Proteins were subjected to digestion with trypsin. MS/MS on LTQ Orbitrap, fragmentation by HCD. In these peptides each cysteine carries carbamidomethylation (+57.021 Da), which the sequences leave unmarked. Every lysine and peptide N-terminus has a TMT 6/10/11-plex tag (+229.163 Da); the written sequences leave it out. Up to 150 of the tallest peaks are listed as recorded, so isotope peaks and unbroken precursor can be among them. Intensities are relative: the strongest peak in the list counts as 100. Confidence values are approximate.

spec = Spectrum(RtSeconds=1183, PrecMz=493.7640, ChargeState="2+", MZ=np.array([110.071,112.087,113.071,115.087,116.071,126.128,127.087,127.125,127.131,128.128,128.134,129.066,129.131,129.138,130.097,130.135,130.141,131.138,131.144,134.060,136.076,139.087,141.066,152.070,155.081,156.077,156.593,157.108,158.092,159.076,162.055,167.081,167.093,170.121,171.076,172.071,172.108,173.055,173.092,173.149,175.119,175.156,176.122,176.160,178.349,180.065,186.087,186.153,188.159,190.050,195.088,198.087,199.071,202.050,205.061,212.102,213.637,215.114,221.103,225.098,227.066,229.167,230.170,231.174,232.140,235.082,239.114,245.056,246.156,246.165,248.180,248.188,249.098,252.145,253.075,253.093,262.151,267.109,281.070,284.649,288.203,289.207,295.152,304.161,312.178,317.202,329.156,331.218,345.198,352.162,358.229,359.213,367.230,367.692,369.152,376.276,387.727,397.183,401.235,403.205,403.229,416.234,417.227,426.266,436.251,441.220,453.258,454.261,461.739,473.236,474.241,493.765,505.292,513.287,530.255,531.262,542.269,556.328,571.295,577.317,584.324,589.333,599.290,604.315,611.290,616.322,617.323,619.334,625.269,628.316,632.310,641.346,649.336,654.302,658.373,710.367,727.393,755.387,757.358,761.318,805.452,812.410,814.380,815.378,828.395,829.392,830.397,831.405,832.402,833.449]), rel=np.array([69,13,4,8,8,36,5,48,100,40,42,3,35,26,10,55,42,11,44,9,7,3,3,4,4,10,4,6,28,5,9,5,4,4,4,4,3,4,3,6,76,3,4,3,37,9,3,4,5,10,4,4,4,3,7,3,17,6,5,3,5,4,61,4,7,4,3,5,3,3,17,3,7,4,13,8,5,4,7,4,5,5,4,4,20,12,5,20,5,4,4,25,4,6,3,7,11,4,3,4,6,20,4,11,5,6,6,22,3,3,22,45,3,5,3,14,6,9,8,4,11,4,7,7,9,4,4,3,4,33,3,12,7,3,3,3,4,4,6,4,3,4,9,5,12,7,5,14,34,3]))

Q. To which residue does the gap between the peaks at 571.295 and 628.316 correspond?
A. It works out to 57.021, which fits glycine (G) (residue mass 57.021).

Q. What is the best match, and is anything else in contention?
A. EGPAGNGR
Reliability: very strong, 99%

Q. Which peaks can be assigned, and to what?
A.
127.131	reporter ion
175.119	y1
230.170	tag ion
130.135	reporter ion
127.125	reporter ion
493.765	prec^2+
131.144	reporter ion
130.141	reporter ion
128.134	reporter ion
128.128	reporter ion
126.128	reporter ion
129.131	reporter ion
628.316	y7
158.092	y1-NH3
129.138	reporter ion
359.213	b1
474.241	y5
416.234	b2
331.218	a1
112.087	immonium R-NH3
641.346	b5
584.324	b4
131.138	reporter ion
611.290	y7-NH3
556.328	a4
571.295	y6
232.140	y2
157.108	y1-H2O
215.114	y2-NH3
329.156	y3-NH3
513.287	b3
403.205	y4
755.387	b6
727.393	a6
397.183	internal PAGNG
176.122	y1 isotope
231.174	tag ion isotope
812.410	b7

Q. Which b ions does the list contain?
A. b1, b2, b3, b4, b5, b6 and b7.